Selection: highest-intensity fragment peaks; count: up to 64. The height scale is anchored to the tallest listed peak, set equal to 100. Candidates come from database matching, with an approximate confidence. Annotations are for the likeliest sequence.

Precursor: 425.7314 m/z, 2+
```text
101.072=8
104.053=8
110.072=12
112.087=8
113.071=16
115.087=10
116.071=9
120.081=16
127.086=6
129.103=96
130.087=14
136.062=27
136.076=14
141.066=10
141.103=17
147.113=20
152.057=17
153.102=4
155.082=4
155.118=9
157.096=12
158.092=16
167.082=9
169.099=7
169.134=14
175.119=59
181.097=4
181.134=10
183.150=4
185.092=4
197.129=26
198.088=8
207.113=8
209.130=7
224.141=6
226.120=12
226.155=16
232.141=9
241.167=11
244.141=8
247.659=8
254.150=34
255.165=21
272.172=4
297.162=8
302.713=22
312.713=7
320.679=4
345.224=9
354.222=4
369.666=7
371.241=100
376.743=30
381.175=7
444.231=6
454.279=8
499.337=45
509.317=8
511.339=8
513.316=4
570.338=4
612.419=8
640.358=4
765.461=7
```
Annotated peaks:
175.119	y1
371.241	y3
499.337	y4
612.419	y5
158.092	y1-NH3
354.222	y3-NH3
141.066	b2-H3PO4
254.150	b3-H3PO4
376.743	prec-H3PO4 2+
112.087	Imm-R-NH3
Rank 1: S[+79.9663]ALKPVR 99%
Neutral mass: 849.448 Da

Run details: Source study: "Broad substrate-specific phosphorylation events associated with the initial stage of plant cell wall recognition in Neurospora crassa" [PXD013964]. Organism(s): Neurospora crassa. MS used: Q Exactive.